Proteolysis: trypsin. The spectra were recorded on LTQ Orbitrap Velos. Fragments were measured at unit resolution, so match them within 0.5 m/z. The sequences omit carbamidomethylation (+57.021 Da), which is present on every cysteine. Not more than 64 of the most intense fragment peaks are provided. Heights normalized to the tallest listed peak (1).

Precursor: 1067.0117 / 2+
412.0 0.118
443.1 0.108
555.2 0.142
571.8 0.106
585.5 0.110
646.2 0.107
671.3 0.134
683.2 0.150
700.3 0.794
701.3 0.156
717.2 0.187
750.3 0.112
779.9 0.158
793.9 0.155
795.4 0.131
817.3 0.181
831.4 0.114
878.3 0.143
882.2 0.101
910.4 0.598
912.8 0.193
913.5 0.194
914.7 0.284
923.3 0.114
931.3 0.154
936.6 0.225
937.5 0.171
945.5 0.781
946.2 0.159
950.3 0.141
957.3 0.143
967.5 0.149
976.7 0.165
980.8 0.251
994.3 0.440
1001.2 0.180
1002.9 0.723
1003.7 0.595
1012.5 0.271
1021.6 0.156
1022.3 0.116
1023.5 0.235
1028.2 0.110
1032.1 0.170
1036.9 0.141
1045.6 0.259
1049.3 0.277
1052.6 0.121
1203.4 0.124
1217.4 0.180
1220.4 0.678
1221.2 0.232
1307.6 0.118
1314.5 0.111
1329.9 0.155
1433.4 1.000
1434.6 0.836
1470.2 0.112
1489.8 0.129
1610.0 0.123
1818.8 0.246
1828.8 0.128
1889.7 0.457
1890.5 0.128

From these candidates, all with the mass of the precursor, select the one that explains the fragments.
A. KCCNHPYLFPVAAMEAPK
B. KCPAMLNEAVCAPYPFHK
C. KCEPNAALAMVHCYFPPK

A
Ion matches (b and y): 14 for A, 5 for B and 8 for C.

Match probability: 99%
Identified fragments: [(1433.4, "y13"), (700.3, "b5"), (945.5, "b16++"), (1002.9, "y17++"), (1220.4, "b9"), (910.4, "b15++"), (1889.7, "b16"), (994.3, "b17++ or y17-H2O++"), (1818.8, "b15"), (913.5, "y9"), (717.2, "y7"), (701.3, "b5 M+1"), (683.2, "b5-NH3"), (1203.4, "b9-NH3"), (646.2, "y6")]